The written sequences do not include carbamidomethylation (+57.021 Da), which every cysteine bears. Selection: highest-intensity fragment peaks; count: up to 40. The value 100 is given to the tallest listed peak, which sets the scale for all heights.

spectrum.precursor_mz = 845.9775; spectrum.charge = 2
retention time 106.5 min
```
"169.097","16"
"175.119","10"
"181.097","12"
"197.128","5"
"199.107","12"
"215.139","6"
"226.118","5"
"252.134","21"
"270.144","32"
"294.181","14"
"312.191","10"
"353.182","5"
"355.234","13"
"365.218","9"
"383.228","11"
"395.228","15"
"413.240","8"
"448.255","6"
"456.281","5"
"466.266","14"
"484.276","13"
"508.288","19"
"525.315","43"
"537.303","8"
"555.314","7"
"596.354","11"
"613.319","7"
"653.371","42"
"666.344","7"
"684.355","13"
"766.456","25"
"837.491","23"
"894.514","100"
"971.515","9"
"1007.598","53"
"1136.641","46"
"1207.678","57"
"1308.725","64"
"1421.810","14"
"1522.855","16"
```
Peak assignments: y1 +R (175.119) | y5 (525.315) | y6 +A (596.354) | y7 +G (653.371) | y8 +L (766.456) | y9 +A (837.491) | y10 +G (894.514) | y11 +L (1007.598) | y12 +E (1136.641) | y13 +A (1207.678) | y14 +T (1308.725) | y15 +L (1421.810) | y16 +T (1522.855) | b2 +AP (169.097) | b3 +T (270.144) | b4 +L (383.228) | b5 +T (484.276) | b6 +A (555.314) | b7 +E (684.355) | y5-NH3 (508.288) | b3-H2O (252.134) | b4-H2O (365.218) | b5-H2O (466.266) | b6-H2O (537.303) | b7-H2O (666.344) | a4 (355.234) | a5 (456.281) | int PT-H2O (181.097) | int PV (197.128) | int PT (199.107) | int TL (215.139) | int GAP (226.118) | int PTL-H2O (294.181) | int PTL (312.191) | int PTLT (413.240) | int PTLTAE (613.319)
Peptide: APTLTAELGALGAPGPVR
Probability: 99%
Molecular formula: C75H127N21O23
Matched intensity: 96%
Organism: Ruegeria pomeroyi
Observed mass: 1689.940 Da

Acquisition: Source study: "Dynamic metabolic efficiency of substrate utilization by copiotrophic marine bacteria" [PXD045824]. Species in the dataset: Alteromonas macleodii and Ruegeria pomeroyi DSS-3. Sample conditions: strain: DSS-3; material: cells; medium: glucose + acetate. The protease used was trypsin. Instrument = Orbitrap Fusion.